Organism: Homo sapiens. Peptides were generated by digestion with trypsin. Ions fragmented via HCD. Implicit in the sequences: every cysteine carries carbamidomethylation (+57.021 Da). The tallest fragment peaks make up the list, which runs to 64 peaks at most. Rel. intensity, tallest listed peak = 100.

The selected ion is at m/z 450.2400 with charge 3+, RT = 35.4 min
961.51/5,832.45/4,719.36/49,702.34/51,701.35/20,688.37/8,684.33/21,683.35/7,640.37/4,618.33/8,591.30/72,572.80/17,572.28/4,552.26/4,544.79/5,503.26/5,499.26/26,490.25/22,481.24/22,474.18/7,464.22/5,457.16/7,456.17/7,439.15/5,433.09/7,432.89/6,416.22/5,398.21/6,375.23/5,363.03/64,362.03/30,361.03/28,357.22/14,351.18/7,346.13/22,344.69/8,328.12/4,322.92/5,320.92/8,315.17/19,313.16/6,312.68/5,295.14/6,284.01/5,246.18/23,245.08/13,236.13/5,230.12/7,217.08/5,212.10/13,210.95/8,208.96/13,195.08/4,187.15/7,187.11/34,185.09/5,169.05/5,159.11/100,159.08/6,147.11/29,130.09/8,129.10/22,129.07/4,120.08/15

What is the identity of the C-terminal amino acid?
K = lysine.

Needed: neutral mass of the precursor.
1347.698 Da, i.e. (m/z − 1.00728) × 3.

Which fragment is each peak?
159.11	a2
591.30	y5
702.34	y6-NH3
719.36	y6
187.11	b2
147.11	y1
499.26	b5-H2O
246.18	y2
346.13	int. TDE
129.10	y1-H2O
490.25	y4
701.35	y6-H2O
315.17	b3
572.80	y10-H2O(2+)
357.22	y3-H2O
245.08	int. DE
212.10	int. QT-H2O
130.09	y1-NH3
474.18	int. QTDE
230.12	int. QT
351.18	y6-H2O(2+)
398.21	b4-H2O
416.22	b4
217.08	int. TD
375.23	y3
832.45	y7
328.12	int. TDE-H2O

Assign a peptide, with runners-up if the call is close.
SVQTTLQTDEVK
Match confidence: confident

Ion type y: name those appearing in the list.
y1, y2, y3, y4, y5, y6 and y7.